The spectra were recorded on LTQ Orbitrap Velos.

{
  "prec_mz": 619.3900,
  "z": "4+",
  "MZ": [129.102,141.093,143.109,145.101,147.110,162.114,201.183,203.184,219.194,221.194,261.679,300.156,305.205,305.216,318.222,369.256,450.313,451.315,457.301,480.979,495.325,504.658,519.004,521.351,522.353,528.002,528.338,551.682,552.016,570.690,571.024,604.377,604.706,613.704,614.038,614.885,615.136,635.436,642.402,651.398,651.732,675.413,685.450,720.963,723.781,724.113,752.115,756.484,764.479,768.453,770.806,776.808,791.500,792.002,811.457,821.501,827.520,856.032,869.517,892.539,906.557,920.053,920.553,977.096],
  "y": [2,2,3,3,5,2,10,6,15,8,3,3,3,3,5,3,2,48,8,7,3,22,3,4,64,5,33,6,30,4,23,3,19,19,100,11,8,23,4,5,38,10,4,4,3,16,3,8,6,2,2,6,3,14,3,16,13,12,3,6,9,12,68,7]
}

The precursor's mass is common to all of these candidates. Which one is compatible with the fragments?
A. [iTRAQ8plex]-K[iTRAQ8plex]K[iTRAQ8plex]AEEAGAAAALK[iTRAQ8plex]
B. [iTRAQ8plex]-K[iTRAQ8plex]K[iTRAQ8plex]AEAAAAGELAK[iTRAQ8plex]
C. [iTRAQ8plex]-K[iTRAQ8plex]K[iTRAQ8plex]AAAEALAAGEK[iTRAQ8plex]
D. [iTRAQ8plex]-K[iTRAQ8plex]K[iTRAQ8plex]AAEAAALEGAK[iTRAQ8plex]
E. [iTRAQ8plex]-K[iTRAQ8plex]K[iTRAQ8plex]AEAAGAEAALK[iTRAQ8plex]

B, peptide [iTRAQ8plex]-K[iTRAQ8plex]K[iTRAQ8plex]AEAAAAGELAK[iTRAQ8plex]. b and y ions with a match: 10 for A, 27 for B, 9 for C, 18 for D and 15 for E.

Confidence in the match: 99%
Interpreted peaks:
  261.679 y2++
  300.156 int. GEL
  305.216 intact tag
  318.222 y3++
  369.256 b1++
  451.315 y1+
  457.301 b4+++
  480.979 b5+++
  504.658 b6+++
  522.353 y2+
  528.338 b7+++
  552.016 b8+++
  571.024 b9+++
  614.038 b10+++
  614.885 parent-H2O++++
  615.136 parent-NH3++++
  635.436 y3+
  651.732 b11+++
  675.413 b12+++
  685.450 b4++
  720.963 b5++
  756.484 b6++
  764.479 y4+
  792.002 b7++
  821.501 y5+
  827.520 b8++
  856.032 b9++
  869.517 y12++
  892.539 y6+
  920.553 b10++
  977.096 b11++